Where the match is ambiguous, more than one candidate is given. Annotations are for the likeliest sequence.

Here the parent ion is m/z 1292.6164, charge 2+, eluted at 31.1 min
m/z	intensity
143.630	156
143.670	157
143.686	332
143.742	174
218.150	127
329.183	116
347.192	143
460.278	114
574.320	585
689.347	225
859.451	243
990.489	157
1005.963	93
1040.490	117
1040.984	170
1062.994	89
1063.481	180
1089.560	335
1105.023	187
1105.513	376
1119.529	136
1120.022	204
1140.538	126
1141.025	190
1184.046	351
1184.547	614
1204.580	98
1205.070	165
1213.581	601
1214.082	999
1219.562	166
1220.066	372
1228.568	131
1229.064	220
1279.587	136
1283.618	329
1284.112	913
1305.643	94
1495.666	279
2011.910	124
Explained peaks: [(218.150, "y2"), (347.192, "y3"), (460.278, "y4"), (574.320, "y5"), (689.347, "y6"), (859.451, "y8"), (990.489, "y9"), (1089.560, "y10"), (1204.580, "y11"), (1305.643, "y12"), (1213.581, "y22^2+"), (1279.587, "b12"), (1495.666, "b14"), (1005.963, "b19^2+"), (1062.994, "b20^2+"), (1119.529, "b21^2+"), (1184.046, "b22^2+"), (1219.562, "b23^2+"), (329.183, "y3-H2O"), (1205.070, "y22-NH3^2+"), (1283.618, "precursor-H2O^2+"), (1284.112, "precursor-NH3^2+"), (1120.022, "b21^2+ M+1"), (1184.547, "b22^2+ M+1"), (1214.082, "y22^2+ M+1"), (1220.066, "b23^2+ M+1")]
Best match: SAPGGFMTMKRDTDVMGLDNLEAK (confidence 99%)
Molecular formula: C108H178N30O37S3
Share of listed intensity explained: 74%
Cleavages seen: 12 of 23
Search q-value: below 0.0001
Protein match: Bifunctional purine biosynthesis protein PurH (purH, B2URE6)
Residues: 365-388
Protein's organism: Akkermansia muciniphila
Order not shown by the fragments: S1-A2, P3-D12, G17-L18

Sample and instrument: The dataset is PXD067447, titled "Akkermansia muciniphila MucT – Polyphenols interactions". Organism(s): Akkermansia muciniphila ATCC BAA-835. Sample conditions: strain: MucT (ATCC BAA-835); material: cells; medium: basal medium; treatment: vehicle control; time: 12 h. Digest: trypsin. Acquired on Orbitrap Exploris 480 with HCD.